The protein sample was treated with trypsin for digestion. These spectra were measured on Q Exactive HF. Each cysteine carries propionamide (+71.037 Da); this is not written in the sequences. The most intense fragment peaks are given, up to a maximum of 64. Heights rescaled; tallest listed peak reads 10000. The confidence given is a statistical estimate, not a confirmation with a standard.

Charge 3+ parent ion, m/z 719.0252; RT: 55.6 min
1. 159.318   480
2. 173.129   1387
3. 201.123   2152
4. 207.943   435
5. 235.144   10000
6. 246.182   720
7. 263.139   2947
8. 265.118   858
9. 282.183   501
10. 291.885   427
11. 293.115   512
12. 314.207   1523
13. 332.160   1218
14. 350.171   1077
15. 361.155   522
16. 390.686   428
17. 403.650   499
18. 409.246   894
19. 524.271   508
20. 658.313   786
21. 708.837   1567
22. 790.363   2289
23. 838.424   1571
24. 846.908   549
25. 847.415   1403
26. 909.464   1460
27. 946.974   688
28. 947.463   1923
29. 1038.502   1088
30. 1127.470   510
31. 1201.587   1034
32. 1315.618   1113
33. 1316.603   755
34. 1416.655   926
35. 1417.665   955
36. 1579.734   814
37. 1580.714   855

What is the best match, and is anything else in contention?
- YVSLIYTNYEAGKEDYVK: 99%

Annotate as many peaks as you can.
y2 = 246.182; y3 = 409.246; y4 = 524.271; y7 = 838.424; y8 = 909.464; y9 = 1038.502; y10 = 1201.587; y11 = 1315.618; y11(2+) = 658.313; y12 = 1416.655; y12(2+) = 708.837; y13 = 1579.734; y13(2+) = 790.363; y14(2+) = 846.908; y16(2+) = 946.974; b2 = 263.139; b3 = 350.171; b3-H2O = 332.160; a2 = 235.144; SL-CO internal = 173.129; SL internal = 201.123; YT internal = 265.118; YE internal = 293.115; SLI internal = 314.207; y12 13C = 1417.665